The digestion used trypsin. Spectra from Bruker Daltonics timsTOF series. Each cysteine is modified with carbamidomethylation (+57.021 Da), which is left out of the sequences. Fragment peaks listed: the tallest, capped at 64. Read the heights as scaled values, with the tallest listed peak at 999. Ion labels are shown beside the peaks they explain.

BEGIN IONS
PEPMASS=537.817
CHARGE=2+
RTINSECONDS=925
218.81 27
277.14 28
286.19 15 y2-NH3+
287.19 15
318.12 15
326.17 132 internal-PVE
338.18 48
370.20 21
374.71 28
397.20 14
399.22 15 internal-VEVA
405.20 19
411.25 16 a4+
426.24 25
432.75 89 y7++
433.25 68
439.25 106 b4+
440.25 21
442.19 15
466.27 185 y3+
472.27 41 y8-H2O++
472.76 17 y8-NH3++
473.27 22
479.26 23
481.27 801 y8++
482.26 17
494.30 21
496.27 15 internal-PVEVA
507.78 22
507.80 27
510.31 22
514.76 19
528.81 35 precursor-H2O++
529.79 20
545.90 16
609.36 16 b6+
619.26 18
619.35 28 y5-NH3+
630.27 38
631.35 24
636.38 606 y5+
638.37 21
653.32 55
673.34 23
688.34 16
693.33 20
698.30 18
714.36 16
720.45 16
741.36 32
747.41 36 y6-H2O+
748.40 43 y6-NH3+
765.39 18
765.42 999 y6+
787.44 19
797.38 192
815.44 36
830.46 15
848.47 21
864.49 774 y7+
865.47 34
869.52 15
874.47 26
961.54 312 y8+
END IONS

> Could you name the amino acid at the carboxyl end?
It is arginine (R).

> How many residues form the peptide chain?
Length: 9 residues.

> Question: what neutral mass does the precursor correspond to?
1073.619 Da = 2 × (m/z − 1.00728).

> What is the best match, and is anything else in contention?
- LPVEVAYKR, 98%

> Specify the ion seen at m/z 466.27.
It is y3+ at m/z 466.27: the last 3 residues (YKR), charge 1+.

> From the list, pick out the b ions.
b4 and b6.